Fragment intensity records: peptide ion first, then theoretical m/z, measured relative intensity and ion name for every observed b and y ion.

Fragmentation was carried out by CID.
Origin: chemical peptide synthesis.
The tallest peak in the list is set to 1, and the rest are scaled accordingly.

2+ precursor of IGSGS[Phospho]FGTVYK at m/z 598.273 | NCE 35
171.113 -> 0.09 b2
258.145 -> 0.16 b3
284.160 -> 0.13 y5^2+
310.176 -> 0.77 y2
315.166 -> 0.13 b4
357.695 -> 0.06 y6^2+
409.245 -> 0.38 y3
441.194 -> 0.05 y7^2+
469.705 -> 0.07 y8^2+
482.165 -> 0.09 b5
510.292 -> 0.32 y4
513.221 -> 0.74 y9^2+
541.731 -> 0.57 y10^2+
567.314 -> 1.00 y5
629.233 -> 0.05 b6
686.255 -> 0.02 b7
714.382 -> 0.59 y6
787.302 -> 0.10 b8
881.380 -> 0.15 y7
886.371 -> 0.02 b9
938.402 -> 0.23 y8
1025.434 -> 0.50 y9
1049.434 -> 0.11 b10
1082.455 -> 0.49 y10

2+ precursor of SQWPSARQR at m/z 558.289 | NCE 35
175.119 -> 0.19 y1
216.098 -> 0.79 b2
303.178 -> 0.19 y2
309.178 -> 0.05 y5^2+
357.704 -> 0.93 y6^2+
402.177 -> 0.33 b3
450.744 -> 1.00 y7^2+
459.279 -> 0.07 y3
471.233 -> 0.02 b8^2+
499.230 -> 0.07 b4
514.773 -> 0.09 y8^2+
530.316 -> 0.23 y4
617.348 -> 0.09 y5
714.401 -> 0.81 y6
813.400 -> 0.23 b7
900.480 -> 0.16 y7
941.459 -> 0.30 b8

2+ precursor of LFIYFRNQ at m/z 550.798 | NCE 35
261.119 -> 0.60 y2
374.244 -> 0.27 b3
417.220 -> 0.16 y3
420.722 -> 0.25 y6^2+
477.763 -> 0.02 b7^2+
494.256 -> 0.09 y7^2+
537.307 -> 0.14 b4
564.289 -> 0.42 y4
684.376 -> 0.08 b5
727.352 -> 0.88 y5
840.436 -> 1.00 y6
954.520 -> 0.07 b7
987.505 -> 0.03 y7

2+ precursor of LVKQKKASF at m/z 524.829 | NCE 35
166.086 -> 0.03 y1
213.160 -> 0.05 b2
253.118 -> 0.07 y2
324.155 -> 0.02 y3
341.255 -> 0.05 b3
354.706 -> 0.02 y6^2+
398.774 -> 0.16 b7^2+
418.753 -> 1.00 y7^2+
442.290 -> 0.32 b8^2+
452.250 -> 0.19 y4
468.287 -> 0.18 y8^2+
469.313 -> 0.14 b4
580.345 -> 0.15 y5
597.408 -> 0.05 b5
708.404 -> 0.18 y6
725.503 -> 0.07 b6
796.540 -> 0.08 b7
836.499 -> 0.24 y7
935.567 -> 0.01 y8

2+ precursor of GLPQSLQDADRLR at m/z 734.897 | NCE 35
288.203 -> 0.20 y2
396.224 -> 0.01 b4
437.230 -> 0.01 y7^2+
444.304 -> 0.69 y3
483.256 -> 0.03 b5
493.773 -> 0.04 y8^2+
537.289 -> 0.09 y9^2+
559.331 -> 0.02 y4
596.340 -> 0.08 b6
630.368 -> 0.43 y5
649.844 -> 1.00 y11^2+
706.386 -> 0.06 y12^2+
724.399 -> 0.04 b7
745.395 -> 0.03 y6
839.426 -> 0.15 b8
873.454 -> 0.03 y7
910.463 -> 0.02 b9
986.538 -> 0.02 y8
1025.490 -> 0.17 b10
1073.570 -> 0.02 y9
1181.591 -> 0.07 b11
1294.675 -> 0.12 b12

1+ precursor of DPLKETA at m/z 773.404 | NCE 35
326.171 -> 0.09 b3
448.240 -> 0.10 y4
454.266 -> 0.13 b4
561.324 -> 0.07 y5
583.309 -> 0.24 b5
658.377 -> 1.00 y6
684.356 -> 0.26 b6

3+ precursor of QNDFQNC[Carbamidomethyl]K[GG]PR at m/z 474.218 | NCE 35
175.119 -> 0.05 y1
243.109 -> 0.07 b2
257.658 -> 0.14 y3^2+
272.172 -> 1.00 y2
337.674 -> 0.32 y4^2+
358.136 -> 0.02 b3
394.695 -> 0.59 y5^2+
458.725 -> 0.56 y6^2+
505.204 -> 0.08 b4
514.310 -> 0.32 y3
532.259 -> 0.44 y7^2+
575.241 -> 0.10 b8^2+
589.772 -> 0.26 y8^2+
623.767 -> 0.02 b9^2+
633.263 -> 0.09 b5
646.794 -> 0.10 y9^2+
674.340 -> 0.15 y4
747.306 -> 0.03 b6
788.383 -> 0.10 y5
907.336 -> 0.03 b7

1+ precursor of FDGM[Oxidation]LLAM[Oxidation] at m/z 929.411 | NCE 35
320.124 -> 0.07 b3
350.174 -> 0.05 y3
463.258 -> 0.12 y4
467.159 -> 0.05 b4
580.244 -> 0.17 b5
610.294 -> 0.03 y5
667.315 -> 0.12 y6
693.328 -> 0.82 b6
764.365 -> 1.00 b7
782.342 -> 0.05 y7